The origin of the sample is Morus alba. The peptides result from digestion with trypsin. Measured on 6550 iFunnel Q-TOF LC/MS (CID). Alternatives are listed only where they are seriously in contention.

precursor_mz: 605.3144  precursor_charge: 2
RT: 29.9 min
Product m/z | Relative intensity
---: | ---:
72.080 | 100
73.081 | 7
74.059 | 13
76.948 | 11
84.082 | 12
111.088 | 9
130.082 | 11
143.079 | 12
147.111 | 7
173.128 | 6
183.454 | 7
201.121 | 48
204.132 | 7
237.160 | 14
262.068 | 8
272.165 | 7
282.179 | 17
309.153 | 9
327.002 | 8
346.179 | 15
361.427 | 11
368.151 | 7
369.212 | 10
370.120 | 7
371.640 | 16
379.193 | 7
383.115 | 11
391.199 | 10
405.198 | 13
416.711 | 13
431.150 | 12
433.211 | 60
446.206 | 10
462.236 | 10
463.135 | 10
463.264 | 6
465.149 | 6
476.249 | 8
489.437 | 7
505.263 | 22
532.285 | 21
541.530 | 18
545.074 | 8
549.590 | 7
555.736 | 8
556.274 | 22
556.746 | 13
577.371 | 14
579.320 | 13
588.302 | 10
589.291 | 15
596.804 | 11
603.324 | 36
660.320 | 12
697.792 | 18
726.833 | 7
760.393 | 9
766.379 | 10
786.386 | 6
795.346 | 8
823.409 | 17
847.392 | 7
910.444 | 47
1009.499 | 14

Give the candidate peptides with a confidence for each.
VTVSGYAVSGGGR
Assignment confidence: high, 99%

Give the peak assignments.
imm. V = 72.080 | y5+ = 433.211 | b2+ = 201.121 | y10+ = 910.444 | y7+ = 603.324 | y11++ = 505.263 | y6+ = 532.285 | b3-H2O+ = 282.179 | y9+ = 823.409 | b6-H2O+ = 589.291 | y4+ = 346.179 | y11+ = 1009.499 | imm. T = 74.059 | precursor-NH3++ = 596.804 | int GYAV = 391.199 | b4-H2O+ = 369.212 | y8+ = 766.379 | a2+ = 173.128

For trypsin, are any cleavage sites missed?
The peptide contains none.

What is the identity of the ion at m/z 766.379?
m/z 766.379 is assigned as y8+, that is, the last 8 residues (YAVSGGGR), charge 1+.

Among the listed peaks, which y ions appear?
y4, y5, y6, y7, y8, y9, y10 and y11.